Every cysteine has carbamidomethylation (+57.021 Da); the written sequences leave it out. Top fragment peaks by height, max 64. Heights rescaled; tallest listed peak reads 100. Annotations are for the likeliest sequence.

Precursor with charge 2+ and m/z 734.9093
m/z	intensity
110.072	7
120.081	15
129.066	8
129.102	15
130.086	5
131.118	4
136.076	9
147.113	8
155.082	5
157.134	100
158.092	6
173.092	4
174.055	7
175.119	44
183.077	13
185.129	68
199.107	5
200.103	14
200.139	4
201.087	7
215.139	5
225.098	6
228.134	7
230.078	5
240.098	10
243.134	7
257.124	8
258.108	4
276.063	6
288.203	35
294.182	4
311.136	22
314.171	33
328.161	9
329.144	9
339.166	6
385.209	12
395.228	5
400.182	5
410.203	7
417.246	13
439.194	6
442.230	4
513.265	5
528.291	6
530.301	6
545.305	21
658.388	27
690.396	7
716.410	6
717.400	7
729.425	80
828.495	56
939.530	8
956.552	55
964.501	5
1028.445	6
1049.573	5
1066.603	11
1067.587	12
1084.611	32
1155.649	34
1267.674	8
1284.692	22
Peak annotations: y1 +R 175.119 | y2 +I 288.203 | y3 +E 417.246 | y4 +Q 545.305 | y5 +L 658.388 | y6 +A 729.425 | y7 +V 828.495 | y8 +Q 956.552 | y9 +Q 1084.611 | y10 +A 1155.649 | y11 +E 1284.692 | b2 +AI 185.129 | b3 +E 314.171 | b4 +A 385.209 | b5 +Q 513.265 | y1-NH3 158.092 | y8-NH3 939.530 | y9-H2O 1066.603 | y9-NH3 1067.587 | y11-NH3 1267.674 | a2 157.134 | internal-EA-CO 173.092 | internal-EA-H2O 183.077 | internal-AQ 200.103 | internal-QV-CO 200.139 | internal-EA 201.087 | internal-IE-CO 215.139 | internal-QV 228.134 | internal-QE-H2O 240.098 | internal-IE 243.134 | internal-QQ 257.124 | internal-QE 258.108 | internal-EAQ-H2O 311.136 | internal-AQQ 328.161 | internal-EAQ 329.144 | internal-IEAQ 442.230
Rank 1: AIEAQQVALQEIR (99%)
Chemical formula: C63H109N19O21
Monoisotopic mass: 1467.8045 Da
Precursor mass error: -0.3 ppm
Share of listed intensity explained: 82%
Bonds covered: 11 of 12
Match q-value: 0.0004

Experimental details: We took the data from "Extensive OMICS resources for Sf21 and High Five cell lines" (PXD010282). The study's record names Spodoptera frugiperda and Trichoplusia ni. Recorded for this sample: strain: Sf21; material: cells; extract: tryptic peptides, high pH reversed-phase prefractionated; method: MaxQuant Andromeda peak list, HCD FTMS. Protease for the digest: trypsin. Fragments with a clear isotope pattern were recalculated as singly charged ions.